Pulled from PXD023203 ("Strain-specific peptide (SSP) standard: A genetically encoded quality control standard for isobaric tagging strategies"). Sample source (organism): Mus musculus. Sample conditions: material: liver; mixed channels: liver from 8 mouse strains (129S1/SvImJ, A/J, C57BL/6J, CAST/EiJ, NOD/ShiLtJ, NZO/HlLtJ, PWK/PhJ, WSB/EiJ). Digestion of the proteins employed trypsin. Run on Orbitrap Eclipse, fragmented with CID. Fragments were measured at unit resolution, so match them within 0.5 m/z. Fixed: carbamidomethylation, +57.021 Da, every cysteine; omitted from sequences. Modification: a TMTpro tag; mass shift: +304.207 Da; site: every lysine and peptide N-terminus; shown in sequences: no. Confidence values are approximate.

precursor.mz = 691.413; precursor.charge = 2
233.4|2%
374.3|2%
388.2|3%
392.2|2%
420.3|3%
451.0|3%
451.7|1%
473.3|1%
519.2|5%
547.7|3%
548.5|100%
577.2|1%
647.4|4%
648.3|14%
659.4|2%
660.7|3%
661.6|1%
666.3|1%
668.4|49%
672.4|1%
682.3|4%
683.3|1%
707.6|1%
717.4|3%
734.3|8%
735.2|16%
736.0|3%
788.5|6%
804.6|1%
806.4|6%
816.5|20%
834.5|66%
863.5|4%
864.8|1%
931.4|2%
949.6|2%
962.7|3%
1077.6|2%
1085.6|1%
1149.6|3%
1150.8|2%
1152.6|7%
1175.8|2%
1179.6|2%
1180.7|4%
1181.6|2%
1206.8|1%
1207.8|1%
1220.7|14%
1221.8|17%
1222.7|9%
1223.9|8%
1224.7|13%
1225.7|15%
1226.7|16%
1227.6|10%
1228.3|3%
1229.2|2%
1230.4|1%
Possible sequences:
* S[+27.9949]VESVPK: 90%
PTMs: formylation on S1 | Theoretical neutral mass: 1380.8110 Da | Matched intensity: 53% | Bond coverage: 5 of 6 | Protein's organism: Mus musculus | Measured neutral mass: 1380.811 Da
Labelled peaks: 548.5 is y2, 834.5 is b5, 816.5 is b5-H2O, 735.2 is b4, 648.3 is b3, 734.3 is y4, 806.4 is a5, 519.2 is b2, 647.4 is y3, 863.5 is y5, 682.3 is parent-H2O++, 736.0 is b4 iso1, 962.7 is y6, 420.3 is b1